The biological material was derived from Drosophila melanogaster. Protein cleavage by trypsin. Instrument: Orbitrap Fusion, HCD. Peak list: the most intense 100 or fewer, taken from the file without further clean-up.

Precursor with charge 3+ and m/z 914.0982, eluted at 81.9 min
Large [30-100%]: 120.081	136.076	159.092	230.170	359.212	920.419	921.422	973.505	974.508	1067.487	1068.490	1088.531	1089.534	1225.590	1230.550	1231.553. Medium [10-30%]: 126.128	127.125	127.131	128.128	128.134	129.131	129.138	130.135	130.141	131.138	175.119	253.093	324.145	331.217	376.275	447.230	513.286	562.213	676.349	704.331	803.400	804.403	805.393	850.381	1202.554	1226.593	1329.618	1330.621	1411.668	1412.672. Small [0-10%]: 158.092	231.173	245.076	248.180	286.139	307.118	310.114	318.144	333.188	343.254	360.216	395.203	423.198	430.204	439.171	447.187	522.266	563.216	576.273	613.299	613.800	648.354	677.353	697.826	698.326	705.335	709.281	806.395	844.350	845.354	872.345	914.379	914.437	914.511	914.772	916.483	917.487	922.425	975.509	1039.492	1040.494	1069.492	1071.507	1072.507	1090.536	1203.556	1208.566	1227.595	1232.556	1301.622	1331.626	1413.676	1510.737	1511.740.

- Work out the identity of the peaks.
  175.119 [y1 +R]; 333.188 [y3 +GT]; 447.230 [y4 +N]; 576.273 [y5 +E]; 704.331 [y6 +Q]; 803.400 [y7 +V]; 916.483 [y8 +I]; 973.505 [y9 +G]; 1088.531 [y10 +D]; 1225.590 [y11 +H]; 613.299 [y11++]; 1411.668 [y12 +W]; 1510.737 [y13 +V]; 359.212 [b1 +(tmt)-E]; 513.286 [b3 +PG]; 676.349 [b4 +Y]; 805.393 [b5 +E]; 920.419 [b6 +D]; 1067.487 [b7 +F]; 1230.550 [b8 +Y]; 1329.618 [b9 +V]; 158.092 [y1-NH3]; 430.204 [y4-NH3]; 1071.507 [y10-NH3]; 1208.566 [y11-NH3]; 697.826 [y12-NH3++]; 331.217 [a1]; 648.354 [a4]; 1039.492 [a7]; 1202.554 [a8]; 1301.622 [a9]; 245.076 [ED internal]; 253.093 [HD internal]; 286.139 [DGI internal]; 310.114 [HDG internal]; 318.144 [PGY internal]; 324.145 [WH internal]; 423.198 [HDGI internal]; 439.171 [WHD internal]; 447.187 [PGYE internal]; 562.213 [PGYED internal]; 709.281 [PGYEDF internal]; 120.081 [immonium F]; 136.076 [immonium Y]; 159.092 [immonium W]; 230.170 [whole tag]; 126.128 [tag reporter]; 127.125 [tag reporter]; 127.131 [tag reporter]; 128.128 [tag reporter]; 128.134 [tag reporter]; 129.131 [tag reporter]; 129.138 [tag reporter]; 130.135 [tag reporter]; 130.141 [tag reporter]; 131.138 [tag reporter]; 231.173 [whole tag isotope]; 360.216 [b1 isotope]; 563.216 [PGYED internal isotope]; 613.800 [y11++ isotope]; 677.353 [b4 isotope]; 698.326 [y12-NH3++ isotope]; 705.335 [y6 isotope]; 804.403 [y7 isotope]; 806.395 [b5 isotope]; 917.487 [y8 isotope]; 921.422 [b6 isotope]; 922.425 [b6 2nd isotope]; 974.508 [y9 isotope]; 975.509 [y9 2nd isotope]; 1040.494 [a7 isotope]; 1068.490 [b7 isotope]; 1069.492 [b7 2nd isotope]; 1072.507 [y10-NH3 isotope]; 1089.534 [y10 isotope]; 1090.536 [y10 2nd isotope]; 1203.556 [a8 isotope]; 1226.593 [y11 isotope]; 1227.595 [y11 2nd isotope]; 1231.553 [b8 isotope]; 1232.556 [b8 2nd isotope]; 1330.621 [b9 isotope]; 1331.626 [b9 2nd isotope]; 1412.672 [y12 isotope]; 1413.676 [y12 2nd isotope]; 1511.740 [y13 isotope]

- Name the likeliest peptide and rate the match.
  (tmt)-EPGYEDFYVWHDGIVQENGTR (0.99)

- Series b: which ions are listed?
  b1, b3, b4, b5, b6, b7, b8 and b9.

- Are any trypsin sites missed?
  Zero missed sites.

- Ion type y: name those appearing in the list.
  y1, y3, y4, y5, y6, y7, y8, y9, y10, y11, y12 and y13.

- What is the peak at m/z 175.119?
  The identity of the m/z 175.119 peak is y1: the last residue (R), charge 1+.